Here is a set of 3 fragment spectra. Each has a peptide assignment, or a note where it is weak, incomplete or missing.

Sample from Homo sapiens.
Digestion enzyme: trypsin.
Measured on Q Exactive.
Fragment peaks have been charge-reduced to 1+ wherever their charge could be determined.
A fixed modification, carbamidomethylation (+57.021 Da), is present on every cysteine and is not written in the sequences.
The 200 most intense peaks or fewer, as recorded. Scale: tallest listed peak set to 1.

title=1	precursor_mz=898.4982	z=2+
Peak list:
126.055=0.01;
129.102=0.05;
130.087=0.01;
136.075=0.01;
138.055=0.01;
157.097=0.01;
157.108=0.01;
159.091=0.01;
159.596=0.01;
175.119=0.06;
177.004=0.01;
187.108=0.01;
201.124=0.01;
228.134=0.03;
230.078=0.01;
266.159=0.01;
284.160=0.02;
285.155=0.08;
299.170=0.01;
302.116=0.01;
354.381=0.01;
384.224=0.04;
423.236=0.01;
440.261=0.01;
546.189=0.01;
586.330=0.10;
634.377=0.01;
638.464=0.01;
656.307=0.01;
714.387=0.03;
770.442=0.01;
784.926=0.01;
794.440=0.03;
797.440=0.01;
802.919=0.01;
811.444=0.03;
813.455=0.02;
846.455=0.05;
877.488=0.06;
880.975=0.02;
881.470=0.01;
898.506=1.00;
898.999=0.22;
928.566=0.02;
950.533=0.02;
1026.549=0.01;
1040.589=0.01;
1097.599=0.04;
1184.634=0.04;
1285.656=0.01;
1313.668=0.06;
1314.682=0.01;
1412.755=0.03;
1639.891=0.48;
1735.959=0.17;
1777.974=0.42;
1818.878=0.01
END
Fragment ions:
- a2, 129.102
- Y immonium, 136.075
- b2, 157.097
- y1-H2O, 157.108
- y1, 175.119
- b3, 228.134
- y4-NH3, 423.236
- y4, 440.261
- b6, 634.377
- b15++, 811.444
- precursor++, 898.506
- y8, 928.566
- y14, 1639.891
Putative peptide: GVALHRPDVYLLPPAR and a sodium ion in place of a proton (+21.982 Da), position not fixed by the fragments
Confidence: toss-up, 40%

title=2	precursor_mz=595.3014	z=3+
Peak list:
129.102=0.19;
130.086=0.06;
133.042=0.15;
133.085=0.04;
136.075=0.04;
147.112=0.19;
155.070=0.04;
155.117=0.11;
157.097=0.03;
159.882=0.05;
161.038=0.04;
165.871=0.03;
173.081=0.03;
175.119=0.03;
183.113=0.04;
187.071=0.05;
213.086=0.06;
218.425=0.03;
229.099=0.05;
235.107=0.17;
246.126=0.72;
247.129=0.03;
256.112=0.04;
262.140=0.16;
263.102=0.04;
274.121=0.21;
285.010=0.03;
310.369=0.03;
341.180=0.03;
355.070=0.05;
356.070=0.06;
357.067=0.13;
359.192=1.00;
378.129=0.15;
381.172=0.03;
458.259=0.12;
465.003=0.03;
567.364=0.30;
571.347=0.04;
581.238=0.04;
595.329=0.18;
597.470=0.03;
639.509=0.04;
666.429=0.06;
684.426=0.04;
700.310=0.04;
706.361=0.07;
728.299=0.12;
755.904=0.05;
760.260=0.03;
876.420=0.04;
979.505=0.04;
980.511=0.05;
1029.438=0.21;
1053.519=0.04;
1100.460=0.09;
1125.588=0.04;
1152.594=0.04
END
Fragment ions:
- y1-H2O, 129.102
- y1-NH3, 130.086
- a1, 133.042
- y1, 147.112
- VG internal, 157.097
- DA internal, 187.071
- PD internal, 213.086
- a2, 246.126
- a2 isotope, 247.129
- b2-H2O, 256.112
- y2, 262.140
- b2, 274.121
- y3-H2O, 341.180
- y3, 359.192
- y4, 458.259
- y5, 571.347
- b5, 581.238
- y6-H2O, 666.429
- y6, 684.426
- a6, 700.310
- y13++, 706.361
- b6, 728.299
- y14++, 755.904
- b9, 1029.438
- b10, 1100.460
Putative peptide: CLVGEFVSDALLVPDK, carrying a sodium ion in place of a proton (+21.982 Da) at an undetermined site
Confidence: very likely, 90%

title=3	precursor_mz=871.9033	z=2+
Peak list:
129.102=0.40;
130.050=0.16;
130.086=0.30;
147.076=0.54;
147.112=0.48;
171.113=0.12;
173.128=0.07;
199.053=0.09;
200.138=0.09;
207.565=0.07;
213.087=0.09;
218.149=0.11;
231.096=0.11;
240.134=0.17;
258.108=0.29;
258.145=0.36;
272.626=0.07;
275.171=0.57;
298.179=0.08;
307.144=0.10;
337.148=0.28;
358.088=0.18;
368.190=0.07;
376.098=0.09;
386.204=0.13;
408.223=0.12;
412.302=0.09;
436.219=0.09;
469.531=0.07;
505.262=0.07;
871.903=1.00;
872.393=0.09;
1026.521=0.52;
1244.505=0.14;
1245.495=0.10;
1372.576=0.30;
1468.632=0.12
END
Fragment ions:
- y1-H2O, 129.102
- y1-NH3, 130.086
- y1, 147.112
- b2, 171.113
- y2-H2O, 200.138
- TE-H2O internal, 213.087
- y2, 218.149
- TE internal, 231.096
- b3-H2O, 240.134
- EGA internal, 258.108
- b3, 258.145
- y3, 275.171
- y4-H2O, 386.204
- y5, 505.262
- precursor++, 871.903
- y11, 1244.505
- y13, 1372.576
- b14, 1468.632
Putative peptide: LGSLGAACEQTQTEGAK plus a sodium ion in place of a proton (+21.982 Da), site not determined
Confidence: very likely, 90%